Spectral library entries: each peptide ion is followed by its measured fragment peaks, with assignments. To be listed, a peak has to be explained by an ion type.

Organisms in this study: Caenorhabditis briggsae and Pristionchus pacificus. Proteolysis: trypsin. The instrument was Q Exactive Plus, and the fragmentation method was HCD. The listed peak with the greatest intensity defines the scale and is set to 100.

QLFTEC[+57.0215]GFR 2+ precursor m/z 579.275
84.045=7.1 imm. E-H2O / 86.097=100.0 imm. L/I / 101.071=9.1 a1 / 102.055=3.2 imm. E / 120.081=63.8 imm. F
175.119=15.8 y1 / 214.155=35.4 a2 / 221.128=5.0 internal FT-CO / 224.139=19.0 b2-H2O / 225.123=4.5 b2-NH3
242.150=17.5 b2 / 249.124=4.4 internal FT / 372.193=4.9 b3-NH3 / 379.209=8.2 y3 / 389.220=3.7 b3
449.698=4.6 y7-H2O++ / 458.702=3.5 y7++ / 473.241=5.0 b4-NH3 / 539.240=21.8 y4 / 570.269=72.0 parent-H2O++
668.283=23.2 y5 / 769.330=38.4 y6 / 916.398=54.2 y7
Conf.: very high, 99%

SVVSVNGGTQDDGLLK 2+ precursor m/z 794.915
129.102=6.9 y1-H2O / 147.113=10.1 y1 / 159.113=38.4 a2 / 187.108=100.0 b2 / 260.197=8.2 y2
268.166=14.6 b3-H2O / 286.176=33.7 b3 / 301.152=6.8 internal SVN / 355.198=46.4 b4-H2O / 373.209=22.1 b4
400.218=5.3 internal VSVN / 430.304=12.8 y4 / 454.265=18.4 b5-H2O / 545.331=9.4 y5 / 559.279=9.6 y11++
608.812=4.3 y12++ / 643.818=4.4 y13-NH3++ / 652.326=9.0 y13++ / 660.356=11.3 y6 / 693.353=9.8 y14-NH3++
701.866=13.4 y14++ / 788.420=9.1 y7 / 889.460=7.3 y8 / 946.486=16.6 y9 / 1003.508=42.3 y10
1099.529=4.8 y11-H2O / 1100.531=12.6 y11-NH3 / 1117.550=84.4 y11 / 1216.616=24.4 y12 / 1286.637=7.5 y13-NH3
1303.651=40.0 y13 / 1402.722=9.6 y14
Conf.: very high, 99%

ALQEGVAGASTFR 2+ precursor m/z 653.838
101.072=33.5 imm. Q / 102.055=5.6 imm. E / 120.081=8.3 imm. F / 157.134=100.0 a2 / 159.077=7.4 internal AS
175.119=12.5 y1 / 185.129=82.7 b2 / 242.150=5.8 internal LQ / 258.109=14.2 internal QE / 313.187=12.5 b3
510.268=5.8 y4 / 552.775=30.0 y11-H2O++ / 561.781=19.4 y11++ / 581.301=5.7 y5 / 638.325=29.9 y6
644.833=22.6 parent-H2O++ / 709.363=45.2 y7 / 808.426=8.5 y8 / 865.451=35.1 y9 / 994.493=25.8 y10
1105.528=6.0 y11-NH3 / 1122.547=38.1 y11
Conf.: high, 90%

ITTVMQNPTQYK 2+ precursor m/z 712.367
101.071=4.0 imm. Q / 104.053=5.9 imm. M / 129.103=10.6 y1-H2O / 130.086=8.4 y1-NH3 / 136.076=5.7 imm. Y
147.113=20.1 y1 / 173.129=29.7 internal TV-CO / 183.113=6.3 internal TV-H2O / 185.092=7.4 internal TT-H2O / 187.144=44.4 a2
197.129=24.2 b2-H2O / 201.124=22.3 internal TV / 203.103=5.4 internal TT / 215.139=40.2 b2 / 260.106=10.1 internal MQ
284.161=9.6 internal TTV-H2O / 298.176=74.2 b3-H2O / 302.172=7.2 internal TTV / 310.176=27.8 y2 / 316.187=14.8 b3
327.168=4.4 internal PTQ / 374.149=4.5 internal MQN / 387.259=11.0 a4 / 397.245=24.1 b4-H2O / 415.254=10.7 b4
433.212=5.9 internal TTVM / 438.237=9.6 y3 / 505.243=12.1 y8++ / 539.286=5.5 y4 / 546.292=3.7 b5
554.776=4.2 y9++ / 596.293=11.5 y10-H2O++ / 605.301=6.3 y10++ / 636.336=56.2 y5 / 750.379=44.9 y6
788.391=4.4 b7 / 860.433=6.2 y7-H2O / 861.412=16.4 y7-NH3 / 878.438=45.1 y7 / 992.454=4.7 y8-NH3
1009.478=100.0 y8 / 1108.547=30.2 y9 / 1209.596=43.9 y10 / 1310.646=11.7 y11
Conf.: very high, 99%

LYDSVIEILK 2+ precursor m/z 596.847
84.045=3.0 imm. E-H2O / 84.082=4.6 imm. K-NH3 / 86.097=100.0 imm. L/I / 102.056=2.6 imm. E / 129.103=9.4 y1-H2O
130.086=3.0 y1-NH3 / 136.076=36.8 imm. Y / 147.113=6.7 y1 / 243.134=2.5 internal IE / 249.160=39.3 a2
260.198=2.4 y2 / 277.154=8.3 b2 / 279.098=2.0 internal YD / 373.282=3.0 y3 / 392.184=2.1 b3
502.323=2.4 y4 / 615.407=5.4 y5 / 801.517=5.3 y7 / 916.533=23.8 y8 / 1079.597=9.2 y9
Conf.: very high, 99%

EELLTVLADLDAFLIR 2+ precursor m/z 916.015
173.129=4.2 internal TV-CO / 175.119=27.0 y1 / 197.129=5.9 internal LT-H2O / 199.181=6.4 internal LL-CO / 201.124=6.6 internal TV
215.139=10.6 internal LT / 227.176=7.6 internal LL / 229.118=4.0 internal DL / 231.098=15.2 a2 / 241.082=13.2 b2-H2O
243.134=10.4 internal EL / 259.093=97.5 b2 / 288.203=13.8 y2 / 296.197=9.6 internal LTV-H2O / 310.213=15.3 internal LLT-H2O
314.208=6.1 internal LTV / 328.223=8.9 internal LLT / 354.166=38.8 b3-H2O / 356.218=5.5 internal ELL / 372.177=95.1 b3
401.288=16.5 y3 / 427.292=5.2 internal LLTV / 457.266=9.7 a4 / 467.250=9.1 b4-H2O / 485.261=17.6 b4
548.357=12.1 y4 / 568.299=35.7 b5-H2O / 586.309=13.7 b5 / 619.393=32.0 y5 / 667.367=35.2 b6-H2O
685.377=14.3 b6 / 734.420=20.1 y6 / 780.451=7.0 b7-H2O / 798.461=4.1 b7 / 847.505=23.6 y7
962.532=47.1 y8 / 1033.569=84.2 y9 / 1146.653=100.0 y10 / 1245.722=38.9 y11 / 1346.770=50.7 y12
1459.854=12.0 y13
Conf.: very high, 99%